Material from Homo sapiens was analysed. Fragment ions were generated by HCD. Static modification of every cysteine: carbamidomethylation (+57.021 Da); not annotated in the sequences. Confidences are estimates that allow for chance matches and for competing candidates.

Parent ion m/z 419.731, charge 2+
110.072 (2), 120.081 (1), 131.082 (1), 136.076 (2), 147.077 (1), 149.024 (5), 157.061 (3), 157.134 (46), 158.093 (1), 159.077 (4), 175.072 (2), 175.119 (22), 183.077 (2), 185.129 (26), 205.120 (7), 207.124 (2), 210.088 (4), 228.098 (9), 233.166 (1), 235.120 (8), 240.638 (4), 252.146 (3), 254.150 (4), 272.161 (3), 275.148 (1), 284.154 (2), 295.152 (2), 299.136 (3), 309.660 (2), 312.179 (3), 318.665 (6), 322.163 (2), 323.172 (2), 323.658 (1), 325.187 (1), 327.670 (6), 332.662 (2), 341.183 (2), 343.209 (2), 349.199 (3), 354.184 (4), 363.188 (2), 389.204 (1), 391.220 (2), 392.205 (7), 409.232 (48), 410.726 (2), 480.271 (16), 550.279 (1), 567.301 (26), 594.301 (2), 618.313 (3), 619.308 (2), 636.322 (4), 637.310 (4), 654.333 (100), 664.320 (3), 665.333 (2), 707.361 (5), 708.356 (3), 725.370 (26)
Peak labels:
| m/z | ion |
|---|---|
| 654.333 | y6 |
| 409.232 | y3 |
| 157.134 | a2 |
| 725.370 | y7 |
| 185.129 | b2 |
| 567.301 | y5 |
| 175.119 | y1 |
| 480.271 | y4 |
| 235.120 | int(PH) |
| 392.205 | y3-NH3 |
| 318.665 | y6-H2O(2+) |
| 327.670 | y6(2+) |
| 707.361 | y7-H2O |
| 354.184 | y7-H2O(2+) |
| 636.322 | y6-H2O |
| 637.310 | y6-NH3 |
| 240.638 | y4(2+) |
| 254.150 | b3-H2O |
| 159.077 | int(AS) |
| 312.179 | y2 |
| 157.061 | int(SS-H2O) |
| 272.161 | b3 |
| 363.188 | y7(2+) |
| 391.220 | y3-H2O |
| 410.726 | precursor-H2O(2+) |
| 175.072 | int(SS) |
| 110.072 | imm(H) |
| 341.183 | b4-H2O |
| 207.124 | int(PH-CO) |
| 295.152 | y2-NH3 |
| 284.154 | y5(2+) |
| 147.077 | int(SS-CO) |
| 275.148 | y5-H2O(2+) |
| 158.093 | y1-NH3 |
| 131.082 | int(AS-CO) |
| 550.279 | y5-NH3 |
Best hit: LASSAPHR (prob. 99%)
From protein: Fc receptor-like protein 5 (FCRL5, Q96RD9); Observed mass: 837.447 Da